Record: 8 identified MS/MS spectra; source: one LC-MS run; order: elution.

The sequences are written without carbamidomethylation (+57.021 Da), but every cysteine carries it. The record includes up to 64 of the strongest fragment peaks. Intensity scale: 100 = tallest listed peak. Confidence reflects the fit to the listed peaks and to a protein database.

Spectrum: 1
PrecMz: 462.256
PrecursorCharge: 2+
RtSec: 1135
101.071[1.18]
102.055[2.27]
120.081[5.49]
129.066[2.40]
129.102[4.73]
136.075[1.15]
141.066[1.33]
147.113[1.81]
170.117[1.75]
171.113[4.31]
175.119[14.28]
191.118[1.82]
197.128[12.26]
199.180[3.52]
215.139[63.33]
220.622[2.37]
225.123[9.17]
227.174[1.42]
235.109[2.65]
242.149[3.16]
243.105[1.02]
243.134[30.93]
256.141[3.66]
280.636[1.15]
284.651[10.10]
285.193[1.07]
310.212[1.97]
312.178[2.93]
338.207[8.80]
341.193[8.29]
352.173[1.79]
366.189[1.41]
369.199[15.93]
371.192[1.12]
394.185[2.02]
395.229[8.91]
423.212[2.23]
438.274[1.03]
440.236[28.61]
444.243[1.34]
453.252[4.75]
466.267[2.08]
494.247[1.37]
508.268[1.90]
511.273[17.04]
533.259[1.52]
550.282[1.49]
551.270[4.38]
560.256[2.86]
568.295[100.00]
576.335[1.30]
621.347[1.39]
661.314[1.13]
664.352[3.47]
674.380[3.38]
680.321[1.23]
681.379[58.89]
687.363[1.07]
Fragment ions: 101.07 -> internal-GA-CO; 102.06 -> a1+; 129.07 -> internal-GA; 171.11 -> internal-LG; 175.12 -> y1+; 199.18 -> internal-LL-CO; 215.14 -> a2+; 220.62 -> y4++; 225.12 -> b2-H2O+; 227.17 -> internal-LL; 242.15 -> internal-LGA; 243.13 -> b2+; 256.14 -> y5++; 284.65 -> y6++; 312.18 -> y2+; 338.21 -> b3-H2O+; 341.19 -> y7++; 352.17 -> y3-NH3+; 369.20 -> y3+; 395.23 -> b4-H2O+; 423.21 -> y4-NH3+; 440.24 -> y4+; 453.25 -> parent-H2O++; 466.27 -> b5-H2O+; 494.25 -> y5-NH3+; 511.27 -> y5+; 551.27 -> y6-NH3+; 568.30 -> y6+; 664.35 -> y7-NH3+; 681.38 -> y7+
Best hit: ELLGAAGHR, probability 0.99

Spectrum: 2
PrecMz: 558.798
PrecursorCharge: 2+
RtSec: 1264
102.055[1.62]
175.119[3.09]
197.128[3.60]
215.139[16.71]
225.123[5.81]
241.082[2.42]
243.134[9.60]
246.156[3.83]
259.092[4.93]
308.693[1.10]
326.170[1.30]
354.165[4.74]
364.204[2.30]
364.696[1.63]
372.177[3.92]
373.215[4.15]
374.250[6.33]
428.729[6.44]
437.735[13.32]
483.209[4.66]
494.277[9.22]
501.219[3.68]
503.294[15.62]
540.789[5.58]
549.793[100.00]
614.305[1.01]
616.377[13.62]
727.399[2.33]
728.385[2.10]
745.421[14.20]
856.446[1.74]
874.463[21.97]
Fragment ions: 102.06 -> a1+; 175.12 -> y1+; 215.14 -> a2+; 225.12 -> b2-H2O+; 241.08 -> internal-EE-H2O; 243.13 -> b2+; 246.16 -> y2+; 259.09 -> internal-EE; 308.69 -> y5++; 354.17 -> b3-H2O+; 372.18 -> b3+; 373.22 -> y6++; 374.25 -> y3+; 428.73 -> y7-H2O++; 437.74 -> y7++; 483.21 -> b4-H2O+; 494.28 -> y8++; 501.22 -> b4+; 503.29 -> y4+; 549.79 -> parent-H2O++; 614.31 -> b5+; 616.38 -> y5+; 745.42 -> y6+; 856.45 -> y7-H2O+; 874.46 -> y7+
Best hit: ELEEIEKAR, probability 0.99

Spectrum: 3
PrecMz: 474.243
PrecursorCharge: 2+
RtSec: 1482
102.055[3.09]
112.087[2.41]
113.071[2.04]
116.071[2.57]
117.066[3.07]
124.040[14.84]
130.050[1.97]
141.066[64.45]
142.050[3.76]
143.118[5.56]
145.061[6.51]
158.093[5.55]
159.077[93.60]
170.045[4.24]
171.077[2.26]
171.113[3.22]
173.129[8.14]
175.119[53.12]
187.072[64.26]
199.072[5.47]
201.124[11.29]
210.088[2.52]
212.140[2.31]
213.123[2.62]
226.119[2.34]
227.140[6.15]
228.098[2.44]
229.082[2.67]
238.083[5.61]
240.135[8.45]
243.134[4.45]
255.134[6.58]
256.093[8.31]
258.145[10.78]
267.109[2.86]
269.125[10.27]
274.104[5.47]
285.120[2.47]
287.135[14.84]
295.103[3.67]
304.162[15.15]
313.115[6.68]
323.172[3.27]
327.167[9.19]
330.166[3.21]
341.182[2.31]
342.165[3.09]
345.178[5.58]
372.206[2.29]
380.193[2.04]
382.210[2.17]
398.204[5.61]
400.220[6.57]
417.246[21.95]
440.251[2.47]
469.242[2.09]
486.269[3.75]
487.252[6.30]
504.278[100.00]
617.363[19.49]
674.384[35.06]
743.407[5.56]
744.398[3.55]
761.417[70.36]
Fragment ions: 102.06 -> imm(E); 112.09 -> imm(R-NH3); 117.07 -> internal-SG-CO; 143.12 -> internal-GL-CO; 145.06 -> internal-SG; 158.09 -> y1-NH3+; 159.08 -> a2+; 171.11 -> internal-GL; 173.13 -> internal-LS-CO; 175.12 -> y1+; 187.07 -> b2+; 201.12 -> internal-LS; 240.14 -> internal-SGL-H2O; 243.13 -> internal-LE; 256.09 -> b3-H2O+; 258.15 -> internal-SGL; 274.10 -> b3+; 287.14 -> y2-NH3+; 304.16 -> y2+; 313.12 -> b4-H2O+; 330.17 -> internal-SLE; 345.18 -> internal-SGLS; 372.21 -> y7-H2O++; 400.22 -> y3-NH3+; 417.25 -> y3+; 486.27 -> y4-H2O+; 487.25 -> y4-NH3+; 504.28 -> y4+; 617.36 -> y5+; 674.38 -> y6+; 743.41 -> y7-H2O+; 761.42 -> y7+
Best hit: GESGLSLER, probability 0.99

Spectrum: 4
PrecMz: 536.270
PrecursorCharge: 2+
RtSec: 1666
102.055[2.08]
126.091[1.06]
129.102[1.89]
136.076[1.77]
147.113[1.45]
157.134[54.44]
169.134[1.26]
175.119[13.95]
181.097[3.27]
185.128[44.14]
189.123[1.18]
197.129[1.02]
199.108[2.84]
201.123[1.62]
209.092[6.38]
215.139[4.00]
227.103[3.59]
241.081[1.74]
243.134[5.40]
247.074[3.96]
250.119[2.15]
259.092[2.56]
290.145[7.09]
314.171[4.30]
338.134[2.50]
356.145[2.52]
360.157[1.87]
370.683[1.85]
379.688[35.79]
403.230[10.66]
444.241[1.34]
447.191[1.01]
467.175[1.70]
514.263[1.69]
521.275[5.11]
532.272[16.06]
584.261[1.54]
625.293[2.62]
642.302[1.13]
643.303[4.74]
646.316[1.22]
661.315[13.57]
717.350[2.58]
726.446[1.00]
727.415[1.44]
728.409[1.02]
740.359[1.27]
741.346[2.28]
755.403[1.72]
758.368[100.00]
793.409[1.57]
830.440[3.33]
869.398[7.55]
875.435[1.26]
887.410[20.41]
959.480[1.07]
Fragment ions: 102.06 -> imm(E); 157.13 -> a2+; 175.12 -> y1+; 185.13 -> b2+; 199.11 -> internal-EP-CO; 209.09 -> internal-EP-H2O; 215.14 -> internal-LE-CO; 227.10 -> internal-EP; 241.08 -> internal-EE-H2O; 243.13 -> internal-LE; 259.09 -> internal-EE; 290.15 -> y2+; 314.17 -> b3+; 338.13 -> internal-EPE-H2O; 356.15 -> internal-EPE; 370.68 -> y6-H2O++; 379.69 -> y6++; 403.23 -> y3+; 514.26 -> y4-H2O+; 532.27 -> y4+; 584.26 -> internal-PEELD; 643.30 -> y5-H2O+; 661.32 -> y5+; 740.36 -> y6-H2O+; 741.35 -> y6-NH3+; 758.37 -> y6+; 869.40 -> y7-H2O+; 887.41 -> y7+
Best hit: ALEPEELDR, probability 0.99

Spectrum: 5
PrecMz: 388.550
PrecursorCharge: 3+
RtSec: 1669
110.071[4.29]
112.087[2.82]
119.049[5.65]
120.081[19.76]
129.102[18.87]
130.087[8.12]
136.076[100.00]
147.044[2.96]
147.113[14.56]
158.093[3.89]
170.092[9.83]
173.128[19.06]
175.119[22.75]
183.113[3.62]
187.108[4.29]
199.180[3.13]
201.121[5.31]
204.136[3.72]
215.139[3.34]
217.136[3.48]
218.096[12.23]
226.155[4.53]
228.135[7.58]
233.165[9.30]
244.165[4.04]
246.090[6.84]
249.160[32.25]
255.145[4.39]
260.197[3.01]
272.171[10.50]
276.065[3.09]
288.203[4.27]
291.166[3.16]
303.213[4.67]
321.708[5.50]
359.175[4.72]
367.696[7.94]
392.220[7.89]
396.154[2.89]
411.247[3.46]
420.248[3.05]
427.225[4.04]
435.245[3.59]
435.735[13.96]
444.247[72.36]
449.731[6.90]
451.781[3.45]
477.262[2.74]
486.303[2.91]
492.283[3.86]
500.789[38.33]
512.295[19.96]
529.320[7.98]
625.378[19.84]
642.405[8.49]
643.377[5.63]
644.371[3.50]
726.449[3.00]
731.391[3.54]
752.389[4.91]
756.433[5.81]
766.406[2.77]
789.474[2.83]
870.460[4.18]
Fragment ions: 112.09 -> imm(R-NH3); 136.08 -> imm(Y); 158.09 -> y1-NH3+; 175.12 -> y1+; 215.14 -> internal-LT; 218.10 -> internal-NM-CO; 228.14 -> internal-IN; 246.09 -> internal-NM; 249.16 -> a2+; 255.15 -> y2-NH3+; 272.17 -> y2+; 321.71 -> y5++; 359.18 -> internal-INM; 411.25 -> y3-NH3+; 435.25 -> y7-H2O++; 435.74 -> y7-NH3++; 444.25 -> y7++; 500.79 -> y8++; 512.30 -> y4-NH3+; 529.32 -> y4+; 625.38 -> y5-NH3+; 642.41 -> y5+; 870.46 -> y7-NH3+
Best hit: YINMLTRPR, probability 0.99

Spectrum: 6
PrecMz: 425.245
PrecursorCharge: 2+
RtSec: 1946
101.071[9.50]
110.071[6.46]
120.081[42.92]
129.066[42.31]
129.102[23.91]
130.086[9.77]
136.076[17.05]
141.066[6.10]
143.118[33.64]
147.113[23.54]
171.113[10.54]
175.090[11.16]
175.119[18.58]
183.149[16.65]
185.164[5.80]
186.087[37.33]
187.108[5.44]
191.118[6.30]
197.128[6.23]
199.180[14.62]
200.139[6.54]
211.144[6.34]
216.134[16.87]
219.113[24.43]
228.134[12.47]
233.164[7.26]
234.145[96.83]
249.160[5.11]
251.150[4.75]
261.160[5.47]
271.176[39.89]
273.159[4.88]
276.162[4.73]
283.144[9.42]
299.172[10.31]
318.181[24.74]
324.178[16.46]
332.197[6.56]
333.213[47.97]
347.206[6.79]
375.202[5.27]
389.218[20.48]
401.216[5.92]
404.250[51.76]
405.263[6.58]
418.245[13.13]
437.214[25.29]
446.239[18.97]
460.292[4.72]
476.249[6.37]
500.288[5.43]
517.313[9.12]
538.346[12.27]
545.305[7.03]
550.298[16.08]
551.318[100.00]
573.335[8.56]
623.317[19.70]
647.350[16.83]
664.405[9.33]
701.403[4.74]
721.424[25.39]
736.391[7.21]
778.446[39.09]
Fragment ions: 101.07 -> a2+; 120.08 -> imm(F); 129.07 -> b2+; 129.10 -> y1-H2O+; 130.09 -> y1-NH3+; 143.12 -> internal-GL-CO; 147.11 -> y1+; 171.11 -> internal-GL; 186.09 -> b3+; 187.11 -> internal-VS; 191.12 -> internal-FA-CO; 216.13 -> y2-H2O+; 219.11 -> internal-FA; 228.13 -> internal-GGL; 233.16 -> internal-LF-CO; 234.15 -> y2+; 261.16 -> internal-LF; 271.18 -> a4+; 276.16 -> y5++; 299.17 -> b4+; 318.18 -> internal-GLF; 332.20 -> internal-LFA; 333.21 -> y3+; 375.20 -> internal-GGLF; 389.22 -> internal-GLFA; 404.25 -> y4+; 418.25 -> a5+; 446.24 -> b5+; 551.32 -> y5+; 664.41 -> y6+; 721.42 -> y7+; 778.45 -> y8+
Best hit: AGGLFAVSK, probability 0.99

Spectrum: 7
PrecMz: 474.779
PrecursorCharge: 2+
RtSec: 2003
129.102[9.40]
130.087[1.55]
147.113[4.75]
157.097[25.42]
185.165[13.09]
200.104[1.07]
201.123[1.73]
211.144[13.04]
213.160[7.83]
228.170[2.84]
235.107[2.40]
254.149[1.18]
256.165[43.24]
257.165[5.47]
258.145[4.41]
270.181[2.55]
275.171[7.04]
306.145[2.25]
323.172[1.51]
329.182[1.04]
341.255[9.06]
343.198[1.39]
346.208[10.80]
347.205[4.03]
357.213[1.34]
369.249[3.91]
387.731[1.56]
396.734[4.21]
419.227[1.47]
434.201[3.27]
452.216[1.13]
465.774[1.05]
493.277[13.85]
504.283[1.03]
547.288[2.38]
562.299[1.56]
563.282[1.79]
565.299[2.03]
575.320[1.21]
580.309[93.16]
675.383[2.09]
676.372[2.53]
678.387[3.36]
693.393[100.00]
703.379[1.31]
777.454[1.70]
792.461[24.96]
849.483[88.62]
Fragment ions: 129.10 -> a2+; 130.09 -> y1-NH3+; 147.11 -> y1+; 157.10 -> b2+; 185.17 -> internal-VI-CO; 200.10 -> internal-AQ; 201.12 -> internal-IS; 213.16 -> internal-VI; 228.17 -> a3+; 235.11 -> internal-SF; 256.17 -> b3+; 258.15 -> y2-NH3+; 270.18 -> internal-GVI; 275.17 -> y2+; 306.15 -> internal-SFA; 329.18 -> y3-NH3+; 341.26 -> a4+; 346.21 -> y3+; 357.21 -> internal-GVIS; 369.25 -> b4+; 387.73 -> y7-H2O++; 396.73 -> y7++; 419.23 -> internal-ISFA; 434.20 -> internal-SFAQ; 465.77 -> parent-H2O++; 493.28 -> y4+; 562.30 -> y5-H2O+; 563.28 -> y5-NH3+; 580.31 -> y5+; 675.38 -> y6-H2O+; 676.37 -> y6-NH3+; 693.39 -> y6+; 792.46 -> y7+; 849.48 -> y8+
Best hit: VGVISFAQK, probability 0.99

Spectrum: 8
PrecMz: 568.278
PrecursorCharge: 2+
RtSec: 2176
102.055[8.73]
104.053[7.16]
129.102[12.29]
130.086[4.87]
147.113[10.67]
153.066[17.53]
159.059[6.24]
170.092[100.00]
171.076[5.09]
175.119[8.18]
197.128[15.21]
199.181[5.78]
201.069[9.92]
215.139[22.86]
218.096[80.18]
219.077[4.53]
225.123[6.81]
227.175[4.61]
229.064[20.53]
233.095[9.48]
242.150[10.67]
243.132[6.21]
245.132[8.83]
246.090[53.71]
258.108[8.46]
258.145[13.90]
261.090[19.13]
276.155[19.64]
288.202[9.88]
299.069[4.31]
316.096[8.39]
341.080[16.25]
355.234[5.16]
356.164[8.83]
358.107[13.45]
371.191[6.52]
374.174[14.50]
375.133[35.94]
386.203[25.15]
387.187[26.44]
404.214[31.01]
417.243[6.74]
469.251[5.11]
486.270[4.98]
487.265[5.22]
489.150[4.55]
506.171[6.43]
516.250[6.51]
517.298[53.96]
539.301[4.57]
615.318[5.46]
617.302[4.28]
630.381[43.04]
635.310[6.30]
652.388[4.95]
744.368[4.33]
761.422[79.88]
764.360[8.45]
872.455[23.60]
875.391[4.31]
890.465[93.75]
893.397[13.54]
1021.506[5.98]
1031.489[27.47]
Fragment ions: 102.06 -> imm(E); 104.05 -> imm(M); 129.10 -> y1-H2O+; 130.09 -> y1-NH3+; 147.11 -> y1+; 199.18 -> internal-LL-CO; 218.10 -> a2+; 227.18 -> internal-LL; 229.06 -> b2-NH3+; 233.10 -> internal-ME-CO; 242.15 -> internal-LQ; 245.13 -> internal-ML; 246.09 -> b2+; 258.11 -> internal-QE; 258.15 -> y2-H2O+; 261.09 -> internal-ME; 276.16 -> y2+; 355.23 -> internal-LLQ; 356.16 -> internal-EML-H2O; 358.11 -> b3-NH3+; 371.19 -> internal-LQE; 374.17 -> internal-EML; 375.13 -> b3+; 386.20 -> y3-H2O+; 387.19 -> y3-NH3+; 404.21 -> y3+; 486.27 -> internal-MLLQ; 489.15 -> b4-NH3+; 506.17 -> b4+; 517.30 -> y4+; 630.38 -> y5+; 761.42 -> y6+; 872.46 -> y7-H2O+; 890.47 -> y7+; 1021.51 -> y8+
Best hit: NMEMLLQEK, probability 0.99

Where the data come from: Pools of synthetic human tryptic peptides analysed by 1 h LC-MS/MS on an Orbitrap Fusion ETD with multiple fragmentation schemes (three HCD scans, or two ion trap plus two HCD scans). The fragments were produced by HCD. Sample: chemically synthesised peptides.